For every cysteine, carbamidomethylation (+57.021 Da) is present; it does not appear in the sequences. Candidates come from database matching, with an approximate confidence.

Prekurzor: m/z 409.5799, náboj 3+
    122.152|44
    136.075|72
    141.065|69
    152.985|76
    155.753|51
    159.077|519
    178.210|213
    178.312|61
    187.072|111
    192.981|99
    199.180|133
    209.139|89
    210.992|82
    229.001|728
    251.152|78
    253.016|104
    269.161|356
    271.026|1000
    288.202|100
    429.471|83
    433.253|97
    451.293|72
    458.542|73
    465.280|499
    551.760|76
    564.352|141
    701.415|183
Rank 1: DALLLHVPVHI
ID confidence: confident, 99%
Lower-ranked matches: -
Monoisotopic mass: 1225.7183 Da | Error: -0.3 ppm | Intensity explained: 38% | Backbone bonds with an ion: 5 of 10 | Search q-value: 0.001 | Measured neutral mass: 1225.718 Da
Marked peaks:
    122.152|44 <n/a>
    136.075|72 <n/a>
    141.065|69 <n/a>
    152.985|76 <n/a>
    155.753|51 <n/a>
    159.077|519 <a2>
    178.210|213 <n/a>
    178.312|61 <n/a>
    187.072|111 <b2>
    192.981|99 <n/a>
    199.180|133 <n/a>
    209.139|89 <n/a>
    210.992|82 <n/a>
    229.001|728 <n/a>
    251.152|78 <y2-18>
    253.016|104 <n/a>
    269.161|356 <y2>
    271.026|1000 <n/a>
    288.202|100 <n/a>
    429.471|83 <n/a>
    433.253|97 <internal HVPV>
    451.293|72 <n/a>
    458.542|73 <n/a>
    465.280|499 <y4>
    551.760|76 <n/a>
    564.352|141 <y5>
    701.415|183 <y6>

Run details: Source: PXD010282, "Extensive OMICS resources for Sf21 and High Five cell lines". Species listed for the study: Spodoptera frugiperda and Trichoplusia ni. Sample conditions: strain: High Five; material: cells; extract: tryptic peptides, high pH reversed-phase prefractionated; method: MaxQuant Andromeda peak list, HCD FTMS. Enzyme: trypsin. Multiply charged fragments may be listed at their singly charged m/z, since the data were charge-deconvoluted.